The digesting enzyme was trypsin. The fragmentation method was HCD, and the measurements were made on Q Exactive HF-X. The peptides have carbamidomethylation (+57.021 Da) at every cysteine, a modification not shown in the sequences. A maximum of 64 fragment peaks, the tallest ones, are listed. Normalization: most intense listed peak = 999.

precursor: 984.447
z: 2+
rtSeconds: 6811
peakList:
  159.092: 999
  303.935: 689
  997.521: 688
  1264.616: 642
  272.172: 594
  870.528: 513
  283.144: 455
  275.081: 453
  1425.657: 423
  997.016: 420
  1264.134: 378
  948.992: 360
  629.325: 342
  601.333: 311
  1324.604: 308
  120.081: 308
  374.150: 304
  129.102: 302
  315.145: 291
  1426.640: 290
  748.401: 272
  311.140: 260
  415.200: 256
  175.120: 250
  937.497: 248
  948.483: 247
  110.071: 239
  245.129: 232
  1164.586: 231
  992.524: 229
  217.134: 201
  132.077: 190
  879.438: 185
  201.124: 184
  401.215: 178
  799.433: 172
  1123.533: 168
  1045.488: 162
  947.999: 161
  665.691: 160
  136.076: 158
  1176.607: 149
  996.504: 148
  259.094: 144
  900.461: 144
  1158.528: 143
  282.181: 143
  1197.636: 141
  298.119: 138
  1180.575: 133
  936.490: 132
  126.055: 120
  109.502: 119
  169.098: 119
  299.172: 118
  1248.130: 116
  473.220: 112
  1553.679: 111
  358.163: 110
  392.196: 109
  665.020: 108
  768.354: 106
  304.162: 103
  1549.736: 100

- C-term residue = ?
  Arginine, symbol R.

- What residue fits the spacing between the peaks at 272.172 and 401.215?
  Spacing 129.043 -> glutamate (E), residue mass 129.043.

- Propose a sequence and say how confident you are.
  DLWQTCGDLMFSLEPR (very likely, 90%)

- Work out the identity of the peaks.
  120.081 = Imm-F, 159.092 = Imm-W, 175.120 = y1+, 201.124 = a2+, 272.172 = y2+, 401.215 = y3+, 415.200 = b3+, 601.333 = y5+, 748.401 = y6+, 768.354 = y13-H2O++, 879.438 = y7+, 992.524 = y8+, 1164.586 = y10+, 1324.604 = y11+, 1425.657 = y12+
Likely co-fragmented peptide: NCVVELNFGQKEEPFFPPPEEFVFIHAVPVEER/4 at m/z 983.24, with 275.081 = b2+, 304.162 = y2+, 374.150 = b3+, 473.220 = b4+, 629.325 = y5+, 799.433 = y7+, 936.490 = y8+